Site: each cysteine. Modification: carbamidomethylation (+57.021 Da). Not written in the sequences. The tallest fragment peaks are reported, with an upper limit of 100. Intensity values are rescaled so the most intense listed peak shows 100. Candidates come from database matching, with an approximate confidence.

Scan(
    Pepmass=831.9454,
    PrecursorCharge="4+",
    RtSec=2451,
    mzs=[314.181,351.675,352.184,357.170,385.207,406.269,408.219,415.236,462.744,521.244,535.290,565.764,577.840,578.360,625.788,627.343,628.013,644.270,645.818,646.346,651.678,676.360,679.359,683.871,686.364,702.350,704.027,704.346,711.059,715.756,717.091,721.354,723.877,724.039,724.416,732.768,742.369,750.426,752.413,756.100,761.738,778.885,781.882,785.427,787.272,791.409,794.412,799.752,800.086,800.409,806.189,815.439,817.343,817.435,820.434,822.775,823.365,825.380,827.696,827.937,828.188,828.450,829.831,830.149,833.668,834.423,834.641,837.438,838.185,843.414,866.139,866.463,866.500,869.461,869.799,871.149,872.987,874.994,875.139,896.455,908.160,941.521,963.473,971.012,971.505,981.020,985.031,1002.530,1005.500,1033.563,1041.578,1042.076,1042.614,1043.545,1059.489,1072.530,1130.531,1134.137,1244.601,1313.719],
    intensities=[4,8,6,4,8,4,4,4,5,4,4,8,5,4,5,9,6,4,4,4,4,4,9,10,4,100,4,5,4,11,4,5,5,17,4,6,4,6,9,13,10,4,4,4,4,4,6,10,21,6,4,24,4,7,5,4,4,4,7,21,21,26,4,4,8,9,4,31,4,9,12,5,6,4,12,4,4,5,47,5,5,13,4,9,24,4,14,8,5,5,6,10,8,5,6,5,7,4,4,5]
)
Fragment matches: 314.181 [b5++], 351.675 [y7++], 408.219 [y8++], 521.244 [b9-H2O++], 565.764 [b10++], 627.343 [b5], 628.013 [y17+++], 683.871 [y13++], 702.350 [y7], 724.039 [b19+++], 752.413 [y14++], 756.100 [y21+++], 761.738 [b20+++], 781.882 [b14-H2O++], 799.752 [b21+++], 800.086 [b21+++ M+1], 815.439 [y8], 827.696 [precursor-NH3++++], 837.438 [b22+++], 843.414 [b7], 866.463 [y24+++], 872.987 [y16++], 875.139 [b23+++], 941.521 [y17++], 971.012 [b17-H2O++], 971.505 [b17-NH3++], 985.031 [y18++], 1041.578 [y19++], 1042.076 [y19++ M+1], 1059.489 [b9], 1130.531 [b10]
Proposed sequence: RIDLETDTDAILSHLKHPNINLLPNTSGAR - high, 99%
Modified residues: none | Calculated mass: 3323.7586 Da | Mass error: -1.8 ppm | Cleavages seen: 16 of 29 | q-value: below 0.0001 | Measured neutral mass: 3323.752 Da

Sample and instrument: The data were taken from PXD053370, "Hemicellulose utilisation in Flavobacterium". The sample was prepared from Flavobacterium sp. F52. Sample conditions: strain: DSM2064 (UW101); material: whole cells; medium: minimal A medium with glucose. The proteins were cleaved with trypsin. Instrument | Orbitrap Fusion.